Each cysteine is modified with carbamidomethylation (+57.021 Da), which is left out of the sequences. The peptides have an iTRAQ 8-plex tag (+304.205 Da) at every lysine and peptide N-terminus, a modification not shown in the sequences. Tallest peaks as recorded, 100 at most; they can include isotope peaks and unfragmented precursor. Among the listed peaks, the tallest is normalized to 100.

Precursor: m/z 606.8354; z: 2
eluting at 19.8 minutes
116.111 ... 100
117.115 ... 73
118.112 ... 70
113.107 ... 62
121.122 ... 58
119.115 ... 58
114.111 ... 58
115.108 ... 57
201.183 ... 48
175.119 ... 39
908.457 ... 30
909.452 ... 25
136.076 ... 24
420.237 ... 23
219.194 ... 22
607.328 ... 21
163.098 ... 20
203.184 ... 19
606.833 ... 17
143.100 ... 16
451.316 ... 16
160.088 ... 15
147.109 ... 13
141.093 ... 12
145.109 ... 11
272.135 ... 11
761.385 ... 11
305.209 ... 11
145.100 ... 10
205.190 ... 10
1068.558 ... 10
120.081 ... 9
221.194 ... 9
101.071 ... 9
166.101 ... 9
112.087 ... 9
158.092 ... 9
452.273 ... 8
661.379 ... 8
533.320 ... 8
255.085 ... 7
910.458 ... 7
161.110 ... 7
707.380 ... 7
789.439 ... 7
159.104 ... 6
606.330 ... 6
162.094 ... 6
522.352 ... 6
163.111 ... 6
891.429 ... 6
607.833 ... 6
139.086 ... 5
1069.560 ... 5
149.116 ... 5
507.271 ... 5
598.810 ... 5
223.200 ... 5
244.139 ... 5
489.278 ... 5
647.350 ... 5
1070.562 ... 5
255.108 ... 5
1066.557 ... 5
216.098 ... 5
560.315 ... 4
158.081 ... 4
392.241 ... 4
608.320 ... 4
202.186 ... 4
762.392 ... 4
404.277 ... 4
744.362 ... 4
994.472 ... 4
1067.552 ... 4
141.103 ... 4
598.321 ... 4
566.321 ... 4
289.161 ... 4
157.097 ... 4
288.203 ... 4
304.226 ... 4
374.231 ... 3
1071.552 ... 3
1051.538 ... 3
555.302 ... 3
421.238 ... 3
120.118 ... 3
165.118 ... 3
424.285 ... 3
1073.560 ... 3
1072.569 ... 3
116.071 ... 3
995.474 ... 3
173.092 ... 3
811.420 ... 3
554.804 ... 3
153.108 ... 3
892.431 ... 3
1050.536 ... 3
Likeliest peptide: FNSASLNR (prob. 0.99)
Mods: only the fixed ones
Molecular formula: C45[13C]7H85N16[15N]O16
Backbone bonds with an ion: 7 of 7
Protein match: Glucose-1-phosphate adenylyltransferase (glgC, B0JJI5)
Species: Microcystis aeruginosa
Neutral mass: 1211.656 Da
Stretches of unproven order: none
Ion assignments: 116.111: tag reporter | 117.115: tag reporter | 118.112: tag reporter | 113.107: tag reporter | 121.122: tag reporter | 119.115: tag reporter | 114.111: tag reporter | 115.108: tag reporter | 175.119: y1 | 606.833: p²⁺ | 272.135: y2-NH3 | 761.385: y7 | 305.209: intact tag | 112.087: imm. R-NH3 | 158.092: y1-NH3 | 452.273: b1 | 489.278: y4 | 647.350: y6 | 560.315: y5 | 762.392: y7+i | 744.362: y7-NH3 | 598.321: p-NH3²⁺ | 566.321: b2 | 289.161: y2 | 120.118: tag reporter | 424.285: a1 | 811.420: b5

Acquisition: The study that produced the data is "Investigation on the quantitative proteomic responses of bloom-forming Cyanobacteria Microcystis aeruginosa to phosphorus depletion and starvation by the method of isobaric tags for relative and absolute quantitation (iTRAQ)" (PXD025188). Species of origin: Microcystis aeruginosa. Recorded for this sample: strain: FACHB-905; material: cells; medium: BG-11 with varied phosphorus; time: 7 days; mixed conditions: phosphorus 5.4 mg/L (2 replicates), 0.054 mg/L (3 replicates), 0 mg/L (3 replicates); fraction: SCX fraction 7. Protein cleavage by trypsin. Fragmentation: HCD; instrument: Q Exactive HF.